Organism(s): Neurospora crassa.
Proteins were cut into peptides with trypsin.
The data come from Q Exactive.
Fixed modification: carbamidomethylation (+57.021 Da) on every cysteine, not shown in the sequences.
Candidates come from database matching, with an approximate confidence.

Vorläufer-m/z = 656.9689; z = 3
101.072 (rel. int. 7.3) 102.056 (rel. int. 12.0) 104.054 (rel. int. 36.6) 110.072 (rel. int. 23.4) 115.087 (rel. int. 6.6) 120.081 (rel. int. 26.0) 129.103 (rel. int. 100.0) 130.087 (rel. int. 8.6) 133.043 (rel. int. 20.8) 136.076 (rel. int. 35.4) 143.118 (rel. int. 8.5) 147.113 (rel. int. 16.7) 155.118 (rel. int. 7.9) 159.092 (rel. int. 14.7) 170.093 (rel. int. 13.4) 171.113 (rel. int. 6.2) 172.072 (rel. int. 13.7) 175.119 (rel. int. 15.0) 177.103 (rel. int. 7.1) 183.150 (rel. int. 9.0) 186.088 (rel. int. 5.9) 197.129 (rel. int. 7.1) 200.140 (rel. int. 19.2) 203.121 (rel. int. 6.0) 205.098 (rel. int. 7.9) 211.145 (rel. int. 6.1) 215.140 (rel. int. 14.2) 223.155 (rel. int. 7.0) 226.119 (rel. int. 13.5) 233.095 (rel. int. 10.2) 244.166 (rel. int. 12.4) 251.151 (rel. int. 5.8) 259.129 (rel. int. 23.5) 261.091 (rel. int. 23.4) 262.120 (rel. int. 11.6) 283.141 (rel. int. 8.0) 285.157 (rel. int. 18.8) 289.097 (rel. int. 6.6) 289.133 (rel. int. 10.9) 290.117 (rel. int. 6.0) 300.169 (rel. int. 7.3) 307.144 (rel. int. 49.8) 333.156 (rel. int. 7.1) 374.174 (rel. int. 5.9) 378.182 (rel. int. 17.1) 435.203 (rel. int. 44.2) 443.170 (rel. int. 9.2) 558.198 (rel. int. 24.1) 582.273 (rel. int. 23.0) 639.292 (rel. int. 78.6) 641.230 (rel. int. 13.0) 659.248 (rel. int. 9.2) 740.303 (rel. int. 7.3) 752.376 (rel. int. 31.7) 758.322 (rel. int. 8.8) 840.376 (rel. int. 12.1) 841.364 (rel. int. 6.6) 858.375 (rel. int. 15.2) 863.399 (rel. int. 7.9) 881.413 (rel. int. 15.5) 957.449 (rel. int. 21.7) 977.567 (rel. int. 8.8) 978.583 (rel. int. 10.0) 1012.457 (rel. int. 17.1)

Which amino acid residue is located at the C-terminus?
Lysine [K].

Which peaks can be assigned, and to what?
147.113 [y1] | 307.144 [y2] | 378.182 [y3] | 435.203 [y4] | 582.273 [y5] | 639.292 [y6] | 752.376 [y7] | 881.413 [y8] | 1012.457 [y9] | 200.140 [b2] | 858.375 [b8] | 957.449 [b9] | 129.103 [y1-H2O] | 130.087 [y1-NH3] | 289.133 [y2-H2O] | 290.117 [y2-NH3] | 740.303 [b7-NH3] | 840.376 [b8-H2O] | 143.118 [int LG-CO] | 171.113 [int LG] | 177.103 [int GF-CO] | 186.088 [int QG] | 205.098 [int GF] | 226.119 [int PQ] | 233.095 [int ME-CO] | 261.091 [int ME] | 262.120 [int GFG] | 283.141 [int PQG] | 289.097 [int GAC] | 333.156 [int GFGA] | 374.174 [int MEL] | 443.170 [int PQGC] | 558.198 [int PQGCD] | 659.248 [int PQGCDT] | 101.072 [imm Q] | 102.056 [imm E] | 104.054 [imm M] | 120.081 [imm F] | 133.043 [imm C(cam)]

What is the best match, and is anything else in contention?
AKPQGCDTVMELGFGACK - 0.99

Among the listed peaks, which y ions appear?
y1, y2, y3, y4, y5, y6, y7, y8 and y9.

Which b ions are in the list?
b2, b8 and b9.